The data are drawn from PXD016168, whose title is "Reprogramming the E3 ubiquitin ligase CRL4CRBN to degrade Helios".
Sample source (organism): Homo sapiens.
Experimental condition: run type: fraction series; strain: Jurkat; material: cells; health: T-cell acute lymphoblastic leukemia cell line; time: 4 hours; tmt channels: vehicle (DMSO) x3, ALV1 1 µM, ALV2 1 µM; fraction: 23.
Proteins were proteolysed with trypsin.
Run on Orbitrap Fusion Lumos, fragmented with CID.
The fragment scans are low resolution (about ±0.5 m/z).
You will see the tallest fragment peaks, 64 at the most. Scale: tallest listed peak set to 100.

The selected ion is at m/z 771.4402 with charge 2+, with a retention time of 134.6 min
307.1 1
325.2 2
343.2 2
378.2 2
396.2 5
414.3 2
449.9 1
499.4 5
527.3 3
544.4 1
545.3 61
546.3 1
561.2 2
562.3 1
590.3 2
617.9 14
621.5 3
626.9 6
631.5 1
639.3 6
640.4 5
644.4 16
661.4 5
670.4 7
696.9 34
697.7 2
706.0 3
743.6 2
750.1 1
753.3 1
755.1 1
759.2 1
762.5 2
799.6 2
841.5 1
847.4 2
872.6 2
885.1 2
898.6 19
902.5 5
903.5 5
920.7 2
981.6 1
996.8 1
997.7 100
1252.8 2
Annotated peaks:
545.3,y6+
644.4,y7+ +V
872.6,y9+ +EV
670.4,b4+
799.6,b5+ +E
898.6,b6+ +V
997.7,b7+ +V
1252.8,b10+ +PSA
527.3,y6-H2O+
762.5,parent-H2O++
546.3,y6+ iso1
Likeliest peptide: (tmt)-QAQIEVVPSASAL (highly likely, 90%)
Share of listed intensity explained: 62%
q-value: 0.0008
From protein: Large ribosomal subunit protein uL11 (RPL12, P30050)
Residues: 68-80
Neutral mass: 1540.866 Da